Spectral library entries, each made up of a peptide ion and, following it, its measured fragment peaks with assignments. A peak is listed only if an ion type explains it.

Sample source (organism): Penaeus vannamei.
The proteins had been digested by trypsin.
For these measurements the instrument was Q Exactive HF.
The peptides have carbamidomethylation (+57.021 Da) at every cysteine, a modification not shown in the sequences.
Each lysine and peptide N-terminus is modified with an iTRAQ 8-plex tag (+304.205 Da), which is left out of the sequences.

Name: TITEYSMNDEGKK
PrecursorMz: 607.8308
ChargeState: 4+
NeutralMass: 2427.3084
peaks:
  102.055: 19.25  # imm. E
  104.053: 18.87  # imm. M
  136.076: 86.39  # imm. Y
  406.256: 52.21  # b1
  451.315: 100.00  # y1
  470.820: 24.57  # y3^2+
  519.347: 29.67  # b2
  535.347: 15.92  # y4^2+
  592.859: 17.36  # y5^2+
  602.389: 16.01  # b3-H2O
  620.391: 14.43  # b3
  649.879: 31.52  # y6^2+
  749.433: 47.95  # b4
  758.916: 18.73  # y8^2+
Reliability: 99%

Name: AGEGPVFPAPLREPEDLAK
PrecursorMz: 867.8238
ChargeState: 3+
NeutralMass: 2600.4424
peaks:
  376.246: 88.56  # b1
  433.267: 21.98  # b2
  451.314: 100.00  # y1
  562.312: 36.67  # b3
  619.334: 22.41  # b4
  635.438: 31.46  # y3
  727.919: 19.95  # y10-NH3^2+
  813.454: 22.56  # b13^2+
  815.453: 29.99  # b6
  820.470: 17.02  # y12^2+
  962.520: 25.04  # b7
  976.571: 16.21  # y6
  984.011: 36.46  # b16^2+
  1020.572: 17.78  # y16^2+
Reliability: 99%

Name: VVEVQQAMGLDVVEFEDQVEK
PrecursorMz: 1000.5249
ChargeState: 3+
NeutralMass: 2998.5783
peaks:
  104.053: 20.23  # imm. M
  229.118: 28.77  # VE internal
  244.093: 13.14  # DQ internal
  257.124: 14.68  # QQ internal
  277.119: 18.70  # EF internal
  286.140: 21.68  # GLD internal
  305.210: 35.12  # whole tag
  385.210: 13.51  # GLDV internal
  404.279: 75.76  # b1
  417.180: 41.95  # MGLD internal
  451.316: 97.61  # y1
  503.350: 56.15  # b2
  562.355: 23.17  # y2-H2O
  580.359: 100.00  # y2
  632.391: 75.13  # b3
  679.428: 44.22  # y3
  731.460: 71.89  # b4
  807.491: 24.66  # y4
  859.518: 64.24  # b5
  922.512: 42.92  # y5
  987.578: 54.21  # b6
  1051.560: 35.05  # y6
  1058.614: 85.16  # b7
  1189.653: 31.79  # b8
  1198.625: 35.03  # y7
  1246.677: 34.92  # b9
  1327.667: 32.92  # y8
  1426.729: 19.22  # y9
  1474.791: 24.24  # b11
Reliability: 99%

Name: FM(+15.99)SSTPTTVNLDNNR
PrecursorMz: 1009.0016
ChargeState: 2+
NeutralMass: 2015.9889
peaks:
  112.086: 6.40  # imm. R-NH3
  175.119: 23.83  # y1
  272.133: 7.26  # y2-NH3
  386.174: 6.70  # y3-NH3
  403.204: 86.33  # y3
  424.281: 36.36  # a1
  452.276: 71.93  # b1
  518.231: 10.83  # y4
  535.313: 22.10  # b2-CH4SO
  745.357: 18.94  # y6
  810.431: 12.90  # b5-CH4SO
  874.424: 11.33  # b5
  945.472: 11.54  # y8
  976.999: 100.00  # p-CH4SO^2+
  1000.482: 7.66  # p-NH3^2+
  1126.537: 5.51  # y10-NH3
  1143.574: 64.85  # y10
  1244.615: 11.63  # y11
  1331.653: 15.28  # y12
  1418.684: 17.62  # y13
  1501.727: 29.78  # y14-CH4SO
Reliability: 99%

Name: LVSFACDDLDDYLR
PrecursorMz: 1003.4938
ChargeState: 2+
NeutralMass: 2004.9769
peaks:
  136.076: 10.99  # imm. Y
  158.093: 3.02  # y1-NH3
  175.119: 28.98  # y1
  271.178: 5.43  # y2-NH3
  288.202: 3.99  # y2
  390.300: 16.55  # a1
  418.295: 100.00  # b1
  434.243: 2.76  # y3-NH3
  451.264: 46.80  # y3
  489.370: 7.70  # a2
  517.364: 34.01  # b2
  549.274: 2.26  # y4-NH3
  566.294: 39.16  # y4
  586.388: 6.73  # b3-H2O
  604.398: 11.37  # b3
  681.317: 3.18  # y5
  723.471: 2.61  # a4
  733.454: 4.88  # b4-H2O
  751.471: 4.72  # b4
  794.404: 25.76  # y6
  822.507: 5.67  # b5
  909.432: 18.81  # y7
  1024.455: 3.88  # y8
  1097.561: 3.90  # b7
  1184.491: 6.41  # y9
  1212.584: 5.96  # b8
  1255.528: 10.37  # y10
  1402.597: 7.81  # y11
  1440.713: 3.19  # b10
  1489.631: 20.86  # y12
  1555.732: 3.07  # b11
  1588.704: 19.87  # y13
Reliability: 99%